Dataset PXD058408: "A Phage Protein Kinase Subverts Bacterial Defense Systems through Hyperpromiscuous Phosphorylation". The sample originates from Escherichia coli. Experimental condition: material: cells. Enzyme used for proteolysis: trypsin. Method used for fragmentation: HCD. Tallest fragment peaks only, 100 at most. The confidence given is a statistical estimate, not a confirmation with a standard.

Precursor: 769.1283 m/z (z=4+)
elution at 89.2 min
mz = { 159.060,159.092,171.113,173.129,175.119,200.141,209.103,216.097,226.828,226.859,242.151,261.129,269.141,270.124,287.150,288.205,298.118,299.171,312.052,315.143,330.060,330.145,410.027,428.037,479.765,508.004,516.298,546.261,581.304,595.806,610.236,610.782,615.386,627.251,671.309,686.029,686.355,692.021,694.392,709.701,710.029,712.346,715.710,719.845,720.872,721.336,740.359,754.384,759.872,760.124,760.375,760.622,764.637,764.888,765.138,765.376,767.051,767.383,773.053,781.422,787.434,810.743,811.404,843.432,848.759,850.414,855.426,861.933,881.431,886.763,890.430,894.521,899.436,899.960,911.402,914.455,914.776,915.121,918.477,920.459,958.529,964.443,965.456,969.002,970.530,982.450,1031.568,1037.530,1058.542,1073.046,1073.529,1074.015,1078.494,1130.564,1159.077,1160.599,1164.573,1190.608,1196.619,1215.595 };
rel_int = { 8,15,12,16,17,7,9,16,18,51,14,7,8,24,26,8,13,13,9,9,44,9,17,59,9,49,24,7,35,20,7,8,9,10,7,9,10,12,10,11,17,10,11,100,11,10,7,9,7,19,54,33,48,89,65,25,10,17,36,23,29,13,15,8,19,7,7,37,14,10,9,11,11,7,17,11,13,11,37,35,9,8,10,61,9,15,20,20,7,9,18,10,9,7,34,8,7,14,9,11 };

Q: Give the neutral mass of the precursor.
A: First m/z − 1.00728, then × 4: 3072.484 Da.

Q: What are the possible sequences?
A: QWTNNIGDAHTIGTRPDNGMLSLGVSYR
Confidence: 0.99
Other candidates: none

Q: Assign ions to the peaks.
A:
764.89  precursor-H2O⁴⁺ 13C
765.14  precursor-H2O⁴⁺ 13C2
969.00  y18²⁺
764.64  precursor-H2O⁴⁺
861.93  y16²⁺
918.48  y17²⁺
773.05  y22³⁺
920.46  y26³⁺
581.30  y5
1159.08  y22²⁺
287.15  a2
781.42  y7
1037.53  y19²⁺
848.76  y24³⁺
911.40  b8-H2O
175.12  y1
159.09  imm. W
982.45  b9-H2O
810.74  y23³⁺
298.12  b2-NH3
692.02  y19³⁺
715.71  y20³⁺
694.39  y6
627.25  b5-NH3
886.76  y25³⁺
1196.62  y11
315.14  b2
1073.05  y20²⁺
610.78  b11-H2O²⁺
1130.56  y21²⁺

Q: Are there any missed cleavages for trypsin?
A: Missed sites: 0.

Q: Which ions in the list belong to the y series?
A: y1, y5, y6, y7, y11, y16, y17, y18, y19, y20, y21, y22, y23, y24, y25 and y26.

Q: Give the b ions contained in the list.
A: b2.